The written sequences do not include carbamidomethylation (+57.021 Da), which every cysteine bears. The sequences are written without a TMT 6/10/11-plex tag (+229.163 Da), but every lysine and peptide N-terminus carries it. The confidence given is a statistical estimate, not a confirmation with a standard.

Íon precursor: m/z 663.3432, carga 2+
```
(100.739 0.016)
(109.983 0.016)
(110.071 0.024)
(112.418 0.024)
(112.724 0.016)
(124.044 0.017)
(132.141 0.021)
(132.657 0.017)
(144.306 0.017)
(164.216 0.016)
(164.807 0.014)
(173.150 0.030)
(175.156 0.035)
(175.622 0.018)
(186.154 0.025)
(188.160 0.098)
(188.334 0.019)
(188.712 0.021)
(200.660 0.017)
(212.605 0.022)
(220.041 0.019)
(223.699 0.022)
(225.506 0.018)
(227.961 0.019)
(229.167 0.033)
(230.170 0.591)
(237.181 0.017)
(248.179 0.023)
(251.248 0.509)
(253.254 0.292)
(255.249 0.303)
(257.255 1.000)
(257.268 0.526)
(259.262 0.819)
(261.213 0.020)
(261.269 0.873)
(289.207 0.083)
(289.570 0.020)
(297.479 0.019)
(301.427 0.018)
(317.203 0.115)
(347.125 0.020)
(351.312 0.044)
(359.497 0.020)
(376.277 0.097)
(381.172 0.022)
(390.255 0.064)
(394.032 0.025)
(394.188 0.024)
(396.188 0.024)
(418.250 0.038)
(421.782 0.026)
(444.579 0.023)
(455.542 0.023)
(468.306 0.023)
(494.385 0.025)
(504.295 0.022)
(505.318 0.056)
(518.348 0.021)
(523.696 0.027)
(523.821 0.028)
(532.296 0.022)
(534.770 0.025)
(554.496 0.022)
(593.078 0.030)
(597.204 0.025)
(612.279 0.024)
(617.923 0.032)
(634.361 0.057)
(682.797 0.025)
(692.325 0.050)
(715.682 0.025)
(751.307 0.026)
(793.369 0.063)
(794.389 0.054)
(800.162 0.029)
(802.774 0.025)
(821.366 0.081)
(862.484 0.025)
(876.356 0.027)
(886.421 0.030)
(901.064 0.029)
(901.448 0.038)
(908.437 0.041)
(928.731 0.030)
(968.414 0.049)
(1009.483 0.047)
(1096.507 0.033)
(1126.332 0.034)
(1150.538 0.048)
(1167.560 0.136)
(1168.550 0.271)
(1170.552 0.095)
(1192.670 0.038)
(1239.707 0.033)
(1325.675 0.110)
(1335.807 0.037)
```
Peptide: STNCEEK (confidence 0.90)
Molecular formula: C48[13C]8H94N12[15N]2O20S
Calculated mass: 1324.6699 Da
Explained intensity: 19%
Backbone bonds with an ion: 6 of 6
Source protein: Ig-like domain-containing protein (MGAL_10B077175, A0A8B6EIJ7)
Protein's organism: Mytilus galloprovincialis
Neutral mass: 1324.672 Da
Order not shown by the fragments: none
Ions assigned:
mz,ion
230.17,cleaved tag
317.20,b1
1325.68,precursor
376.28,y1
289.21,a1
821.37,b5
390.26,a2
793.37,a5
634.36,y3
505.32,y2
794.39,y4
692.33,b4
1009.48,y6
908.44,y5
418.25,b2
504.30,a3
532.30,b3

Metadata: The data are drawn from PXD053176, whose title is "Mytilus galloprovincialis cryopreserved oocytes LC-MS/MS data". The sample comes from Mytilus galloprovincialis. The protein sample was treated with trypsin for digestion. Mass spectrometer: LTQ Orbitrap Elite.